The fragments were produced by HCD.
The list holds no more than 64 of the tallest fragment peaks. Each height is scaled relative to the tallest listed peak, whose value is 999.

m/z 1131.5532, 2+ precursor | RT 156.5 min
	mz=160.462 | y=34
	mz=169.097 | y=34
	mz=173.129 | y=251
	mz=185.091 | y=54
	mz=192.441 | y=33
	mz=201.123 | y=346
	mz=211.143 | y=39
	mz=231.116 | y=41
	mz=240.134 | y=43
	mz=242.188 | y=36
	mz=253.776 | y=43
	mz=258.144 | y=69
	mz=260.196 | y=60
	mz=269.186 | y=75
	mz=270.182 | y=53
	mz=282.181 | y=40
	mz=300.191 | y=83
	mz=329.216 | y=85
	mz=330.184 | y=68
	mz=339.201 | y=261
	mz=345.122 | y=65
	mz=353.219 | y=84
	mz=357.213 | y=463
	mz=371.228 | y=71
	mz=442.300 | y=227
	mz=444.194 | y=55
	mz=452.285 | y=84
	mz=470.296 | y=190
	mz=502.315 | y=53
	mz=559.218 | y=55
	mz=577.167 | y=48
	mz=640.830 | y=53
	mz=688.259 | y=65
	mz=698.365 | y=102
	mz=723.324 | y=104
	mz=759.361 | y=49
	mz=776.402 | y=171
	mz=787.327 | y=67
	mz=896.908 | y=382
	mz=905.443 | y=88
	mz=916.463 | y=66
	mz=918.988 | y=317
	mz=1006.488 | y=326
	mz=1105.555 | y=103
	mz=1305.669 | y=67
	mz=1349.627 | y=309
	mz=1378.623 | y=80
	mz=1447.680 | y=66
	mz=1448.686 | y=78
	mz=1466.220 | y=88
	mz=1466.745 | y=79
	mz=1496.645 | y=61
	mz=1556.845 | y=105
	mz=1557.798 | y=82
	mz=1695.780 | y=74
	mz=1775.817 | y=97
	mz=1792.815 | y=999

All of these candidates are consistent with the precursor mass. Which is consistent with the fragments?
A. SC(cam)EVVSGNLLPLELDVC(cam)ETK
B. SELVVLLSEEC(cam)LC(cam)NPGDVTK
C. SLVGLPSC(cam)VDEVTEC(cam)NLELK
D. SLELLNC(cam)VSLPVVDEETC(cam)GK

Choice C (SLVGLPSC(cam)VDEVTEC(cam)NLELK). How many b and y ions does each candidate match? 0 for A, 0 for B, 15 for C and 1 for D.

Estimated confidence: 99%
Matched peaks: 173.129 is a(2) | 185.091 is internal PS | 201.123 is b(2) | 211.143 is internal LP | 242.188 is y(2)-H2O | 260.196 is y(2) | 270.182 is internal LVG | 282.181 is b(3)-H2O | 300.191 is b(3) | 329.216 is a(4) | 339.201 is b(4)-H2O | 345.122 is internal PSC(cam) | 357.213 is b(4) | 371.228 is y(3)-H2O | 442.300 is a(5) | 444.194 is internal PSC(cam)V | 452.285 is b(5)-H2O | 470.296 is b(5) | 502.315 is y(4) | 559.218 is internal PSC(cam)VD | 688.259 is internal PSC(cam)VDE | 759.361 is y(6)-NH3 | 776.402 is y(6) | 896.908 is y(15)++ | 905.443 is y(7) | 1006.488 is y(8) | 1105.555 is y(9) | 1349.627 is y(11) | 1448.686 is y(12) | 1695.780 is y(14) | 1792.815 is y(15)